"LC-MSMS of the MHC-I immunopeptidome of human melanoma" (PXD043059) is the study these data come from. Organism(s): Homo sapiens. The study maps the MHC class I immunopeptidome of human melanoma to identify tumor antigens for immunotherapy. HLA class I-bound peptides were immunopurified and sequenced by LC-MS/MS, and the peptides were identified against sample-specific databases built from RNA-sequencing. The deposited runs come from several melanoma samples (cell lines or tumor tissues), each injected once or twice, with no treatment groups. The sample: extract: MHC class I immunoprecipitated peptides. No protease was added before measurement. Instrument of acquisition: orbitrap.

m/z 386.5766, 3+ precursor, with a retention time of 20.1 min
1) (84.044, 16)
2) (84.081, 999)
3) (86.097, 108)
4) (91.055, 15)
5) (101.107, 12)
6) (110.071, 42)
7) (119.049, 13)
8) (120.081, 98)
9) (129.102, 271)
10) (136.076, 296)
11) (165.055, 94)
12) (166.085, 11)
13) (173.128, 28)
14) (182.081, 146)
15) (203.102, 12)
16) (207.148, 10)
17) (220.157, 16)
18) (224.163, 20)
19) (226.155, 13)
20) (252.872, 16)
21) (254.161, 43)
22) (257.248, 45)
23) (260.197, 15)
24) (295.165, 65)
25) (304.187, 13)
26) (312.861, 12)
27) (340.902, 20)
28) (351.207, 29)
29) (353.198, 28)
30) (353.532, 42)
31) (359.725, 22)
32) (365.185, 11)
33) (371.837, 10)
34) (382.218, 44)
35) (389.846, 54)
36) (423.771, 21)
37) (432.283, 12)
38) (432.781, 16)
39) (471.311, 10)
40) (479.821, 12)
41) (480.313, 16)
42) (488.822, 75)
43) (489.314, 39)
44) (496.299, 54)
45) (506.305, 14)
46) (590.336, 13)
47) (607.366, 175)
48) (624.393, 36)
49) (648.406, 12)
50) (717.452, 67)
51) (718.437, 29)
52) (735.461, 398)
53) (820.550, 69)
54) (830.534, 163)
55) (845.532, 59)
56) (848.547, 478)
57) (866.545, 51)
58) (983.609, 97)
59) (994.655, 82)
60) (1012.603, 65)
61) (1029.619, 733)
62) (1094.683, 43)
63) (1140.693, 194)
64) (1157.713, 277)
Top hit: KPRQPKKLY (very high, 99%)
Modifications: none
Elemental formula: C54H92N16O12
Theoretical neutral mass: 1156.7081 Da
Precursor mass error: -0.1 ppm
Observed mass: 1156.708 Da
Order not shown by the fragments: R3-Q4
Fragment matches:
  84.081 immonium K-NH3
  1029.619 y8
  735.461 b6
  136.076 immonium Y
  1157.713 parent
  607.366 b5
  182.081 y1
  86.097 immonium L/I
  488.822 b8++
  717.452 b6-H2O
  295.165 y2
  382.218 internal PRQ
  718.437 b6-NH3
  359.725 b6-NH3++
  423.771 b7-NH3++
  84.044 immonium Q-NH3
  480.313 b8-NH3++
  226.155 b2
  590.336 b5-NH3
  304.187 b5++
  101.107 a1
  479.821 b8-H2O++
  432.283 b7++
  648.406 y5